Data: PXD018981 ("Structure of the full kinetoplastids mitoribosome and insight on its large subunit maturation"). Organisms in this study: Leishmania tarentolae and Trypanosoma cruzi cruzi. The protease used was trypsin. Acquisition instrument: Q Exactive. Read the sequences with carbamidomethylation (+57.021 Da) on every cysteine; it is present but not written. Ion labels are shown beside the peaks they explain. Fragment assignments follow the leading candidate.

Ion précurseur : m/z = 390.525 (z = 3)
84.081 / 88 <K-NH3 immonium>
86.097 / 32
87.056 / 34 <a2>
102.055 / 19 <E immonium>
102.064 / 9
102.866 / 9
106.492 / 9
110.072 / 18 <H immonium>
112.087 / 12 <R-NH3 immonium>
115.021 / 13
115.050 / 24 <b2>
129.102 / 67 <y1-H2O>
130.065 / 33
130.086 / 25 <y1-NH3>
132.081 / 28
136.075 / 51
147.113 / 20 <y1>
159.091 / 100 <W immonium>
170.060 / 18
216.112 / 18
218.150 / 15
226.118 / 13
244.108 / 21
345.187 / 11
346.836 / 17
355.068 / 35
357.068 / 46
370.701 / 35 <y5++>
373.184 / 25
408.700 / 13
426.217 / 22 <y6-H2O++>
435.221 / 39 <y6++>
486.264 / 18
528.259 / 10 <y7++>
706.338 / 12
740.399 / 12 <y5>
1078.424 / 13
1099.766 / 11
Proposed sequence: GGWEHRWNK
Probability correct: 99%
Bond coverage: 4 of 8
Order not fixed by the main ion series: H5-N8